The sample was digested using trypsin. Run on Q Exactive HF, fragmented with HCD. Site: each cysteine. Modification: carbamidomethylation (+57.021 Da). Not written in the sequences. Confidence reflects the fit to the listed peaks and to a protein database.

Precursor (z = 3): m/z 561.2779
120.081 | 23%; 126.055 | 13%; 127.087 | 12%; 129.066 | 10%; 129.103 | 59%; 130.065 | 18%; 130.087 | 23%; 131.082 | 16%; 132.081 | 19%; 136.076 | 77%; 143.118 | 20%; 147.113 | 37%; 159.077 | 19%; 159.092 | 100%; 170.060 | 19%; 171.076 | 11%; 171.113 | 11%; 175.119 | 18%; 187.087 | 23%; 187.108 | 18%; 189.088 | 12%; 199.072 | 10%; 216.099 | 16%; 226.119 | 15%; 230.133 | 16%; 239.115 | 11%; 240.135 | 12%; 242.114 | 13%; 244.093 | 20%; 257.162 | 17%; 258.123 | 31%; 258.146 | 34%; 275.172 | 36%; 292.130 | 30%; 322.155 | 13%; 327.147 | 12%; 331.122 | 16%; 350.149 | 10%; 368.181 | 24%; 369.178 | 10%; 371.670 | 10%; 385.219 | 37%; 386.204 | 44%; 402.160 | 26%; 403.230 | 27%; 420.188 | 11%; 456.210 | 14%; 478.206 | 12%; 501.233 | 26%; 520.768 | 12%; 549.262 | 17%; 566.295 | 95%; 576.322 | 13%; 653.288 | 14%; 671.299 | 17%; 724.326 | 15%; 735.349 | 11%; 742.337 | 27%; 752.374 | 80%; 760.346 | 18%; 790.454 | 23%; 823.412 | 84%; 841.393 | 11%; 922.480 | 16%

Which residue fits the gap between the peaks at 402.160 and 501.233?
A difference of 99.073 is observed; it matches valine (V), residue mass 99.068.

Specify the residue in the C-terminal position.
Lysine, i.e. K.

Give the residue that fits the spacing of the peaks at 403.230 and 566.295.
The residue matching the gap of 163.065 is tyrosine (Y), residue mass 163.063.

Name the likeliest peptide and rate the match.
ASQDVSTAVAWYQQK
How sure: 0.99

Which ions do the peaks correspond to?
ion	m/z
y1-H2O	129.103
y1-NH3	130.087
a2	131.082
imm(Y)	136.076
internal AV-CO	143.118
y1	147.113
b2	159.077
imm(W)	159.092
internal ST-H2O	171.076
internal AV	171.113
internal VS	187.108
internal ST	189.088
internal SQ	216.099
internal QD	244.093
y2-H2O	257.162
internal AW	258.123
y2-NH3	258.146
y2	275.172
internal YQ	292.130
internal WY-CO	322.155
internal WY	350.149
y5-NH3²⁺	368.181
y3-H2O	385.219
y3-NH3	386.204
b4	402.160
y3	403.230
internal YQQ	420.188
b5	501.233
y4-NH3	549.262
y4	566.295
b7-H2O	671.299
y5-NH3	735.349
b8-H2O	742.337
y5	752.374
b8	760.346
y6	823.412
y7	922.480

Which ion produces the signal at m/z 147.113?
At m/z 147.113 the ion is y1, which denotes the last residue (K), charge 1+.

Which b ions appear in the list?
b2, b4, b5 and b8.